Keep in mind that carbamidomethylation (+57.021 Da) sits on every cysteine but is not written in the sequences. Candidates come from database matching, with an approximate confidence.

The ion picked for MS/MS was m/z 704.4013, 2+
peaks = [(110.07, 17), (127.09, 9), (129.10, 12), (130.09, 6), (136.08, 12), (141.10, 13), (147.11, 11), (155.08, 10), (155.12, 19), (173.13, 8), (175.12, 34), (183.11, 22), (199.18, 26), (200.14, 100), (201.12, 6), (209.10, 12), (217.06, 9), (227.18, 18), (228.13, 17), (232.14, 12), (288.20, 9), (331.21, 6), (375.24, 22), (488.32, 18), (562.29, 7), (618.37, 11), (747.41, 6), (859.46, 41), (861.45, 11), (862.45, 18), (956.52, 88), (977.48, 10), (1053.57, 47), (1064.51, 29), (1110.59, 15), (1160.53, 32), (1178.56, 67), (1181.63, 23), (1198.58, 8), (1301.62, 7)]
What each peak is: 175.12: y1 +R, 562.29: y5, 859.46: y8 +PTV, 956.52: y9 +P, 1053.57: y10 +P, 1110.59: y11 +G, 1181.63: y12 +A, 227.18: b2 +IL, 199.18: a2
Possible sequences:
- ILAGPPPTVSATQR (0.99)
PTMs: none | Elemental formula: C62H106N18O19 | Precursor mass error: -0.1 ppm | Bond coverage: 7 of 13 | Protein match: SFRICE_006839 (LOC118271726, A0A2H1WUU4) | Taxon: Spodoptera frugiperda | Precursor neutral mass: 1406.788 Da

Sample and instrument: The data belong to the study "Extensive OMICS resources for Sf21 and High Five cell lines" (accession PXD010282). Species in the dataset: Spodoptera frugiperda and Trichoplusia ni. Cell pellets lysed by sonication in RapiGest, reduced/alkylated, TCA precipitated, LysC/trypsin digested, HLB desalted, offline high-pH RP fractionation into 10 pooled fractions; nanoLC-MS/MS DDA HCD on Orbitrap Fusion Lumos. Experimental condition: strain: Sf21; material: cells; extract: tryptic peptides, high pH reversed-phase prefractionated; method: MaxQuant Andromeda peak list, HCD FTMS. The proteins had been digested by trypsin. The software merged each recognised isotope cluster into one peak at charge 1.